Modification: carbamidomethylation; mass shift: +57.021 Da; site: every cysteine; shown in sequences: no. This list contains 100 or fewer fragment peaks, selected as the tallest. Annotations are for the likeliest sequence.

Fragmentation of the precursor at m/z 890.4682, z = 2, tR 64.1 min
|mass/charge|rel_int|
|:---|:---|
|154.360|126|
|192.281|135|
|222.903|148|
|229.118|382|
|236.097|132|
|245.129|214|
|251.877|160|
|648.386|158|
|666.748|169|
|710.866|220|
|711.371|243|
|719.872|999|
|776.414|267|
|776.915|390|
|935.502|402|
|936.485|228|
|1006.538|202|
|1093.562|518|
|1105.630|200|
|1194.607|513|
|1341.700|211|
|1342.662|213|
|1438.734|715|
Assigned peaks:
ion	m/z
y5	648.39
y8	935.50
y9	1006.54
y10	1093.56
y11	1194.61
y12	1341.70
y13	1438.73
y13 2+	719.87
y14 2+	776.41
b2	229.12
y13-H2O 2+	710.87
int(PF)	245.13
y13-H2O 2+ isotope	711.37
y14 2+ isotope	776.92
Candidate: VELPFTSASAEFNVLR
Assignment confidence: 0.99
Mods: none | Molecular formula: C81H126N20O25 | Intensity explained: 78% | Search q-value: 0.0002 | Taxon: Ferrimicrobium acidiphilum | Observed mass: 1778.922 Da | Residues whose order the peaks leave open: V1-E2, S9-E11, F12-R16

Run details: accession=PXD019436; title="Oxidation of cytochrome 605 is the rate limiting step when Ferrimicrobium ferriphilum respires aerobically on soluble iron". The sample was obtained from Ferrimicrobium acidiphilum DSM 19497. Recorded for this sample: strain: DSM 19497; material: cells. Protein digestion was performed with trypsin. Instrument: Orbitrap Fusion; fragmentation: HCD.